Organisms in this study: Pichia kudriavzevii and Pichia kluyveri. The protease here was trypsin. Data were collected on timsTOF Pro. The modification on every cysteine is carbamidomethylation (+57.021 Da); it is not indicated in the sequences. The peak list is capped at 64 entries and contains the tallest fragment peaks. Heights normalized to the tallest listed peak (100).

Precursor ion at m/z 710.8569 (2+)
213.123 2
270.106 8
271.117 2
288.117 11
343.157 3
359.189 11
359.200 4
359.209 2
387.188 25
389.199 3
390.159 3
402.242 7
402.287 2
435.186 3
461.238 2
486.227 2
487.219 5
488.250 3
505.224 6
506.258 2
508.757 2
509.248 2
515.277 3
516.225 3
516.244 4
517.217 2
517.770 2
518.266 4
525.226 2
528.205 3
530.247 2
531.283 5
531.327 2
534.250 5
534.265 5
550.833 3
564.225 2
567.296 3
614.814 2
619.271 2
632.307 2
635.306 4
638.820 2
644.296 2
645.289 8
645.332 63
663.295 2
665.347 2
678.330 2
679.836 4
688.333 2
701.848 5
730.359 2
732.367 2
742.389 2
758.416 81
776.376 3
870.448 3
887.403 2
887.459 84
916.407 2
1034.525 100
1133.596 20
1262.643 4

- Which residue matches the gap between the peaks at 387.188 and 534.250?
  The gap equals 147.062 and corresponds to phenylalanine (F), which has a residue mass of 147.068.

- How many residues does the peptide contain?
  The peptide is 12 residues long.

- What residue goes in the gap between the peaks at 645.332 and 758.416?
  The observed gap, 113.084, agrees with the residue mass of leucine or isoleucine (L/I), 113.084.

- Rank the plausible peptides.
  GTEVFELNENLR
Match confidence: 99%

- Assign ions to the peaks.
  b3-H2O (270.11), b3 (288.12), a4 (359.19), b4 (387.19), y3 (402.24), a5 (506.26), y8-H2O++ (508.76), y8-NH3++ (509.25), b5-H2O (516.24), y8++ (517.77), y4 (531.28), b5 (534.25), y9++ (567.30), a6 (635.31), b6-H2O (645.29), y5 (645.33), b6 (663.30), parent-H2O++ (701.85), y6 (758.42), b7 (776.38), y7-NH3 (870.45), y7 (887.46), y8 (1034.53), y9 (1133.60), y10 (1262.64)